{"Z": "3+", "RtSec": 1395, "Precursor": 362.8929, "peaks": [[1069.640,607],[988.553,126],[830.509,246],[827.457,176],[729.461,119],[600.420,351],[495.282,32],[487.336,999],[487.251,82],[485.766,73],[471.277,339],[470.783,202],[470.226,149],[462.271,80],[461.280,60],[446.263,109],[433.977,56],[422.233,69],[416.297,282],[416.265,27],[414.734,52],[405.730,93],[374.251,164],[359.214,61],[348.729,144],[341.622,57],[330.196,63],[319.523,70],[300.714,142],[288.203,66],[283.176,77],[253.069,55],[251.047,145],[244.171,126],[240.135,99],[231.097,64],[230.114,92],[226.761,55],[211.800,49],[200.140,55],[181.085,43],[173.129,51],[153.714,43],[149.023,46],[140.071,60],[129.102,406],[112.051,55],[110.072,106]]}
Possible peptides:
1. KQTEIAKRL [near certain, 99%]
Calculated mass: 1085.6557 Da
Precursor error: +1.1 ppm
Bonds covered: 6 of 8
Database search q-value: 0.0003
Assigned peaks:
  487.336 y4
  600.420 y5
  471.277 y8-NH3²⁺
  416.297 y3
  830.509 y7
  470.783 y8-H2O²⁺
  470.226 b4-NH3
  300.714 y5²⁺
  244.171 y4²⁺
  729.461 y6
  240.135 b2-NH3
  230.114 int QT
  487.251 b4
  288.203 y2
  231.097 int TE
  200.140 y3-NH3²⁺

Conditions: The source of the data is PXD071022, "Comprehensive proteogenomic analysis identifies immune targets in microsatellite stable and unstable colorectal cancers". The sample was prepared from Homo sapiens. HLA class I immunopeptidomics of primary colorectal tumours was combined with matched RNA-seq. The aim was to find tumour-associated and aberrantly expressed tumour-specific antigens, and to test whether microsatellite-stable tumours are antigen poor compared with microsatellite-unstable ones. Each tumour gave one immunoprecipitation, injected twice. The peptides were analyzed without enzymatic digestion. Acquisition was done on Orbitrap Ascend.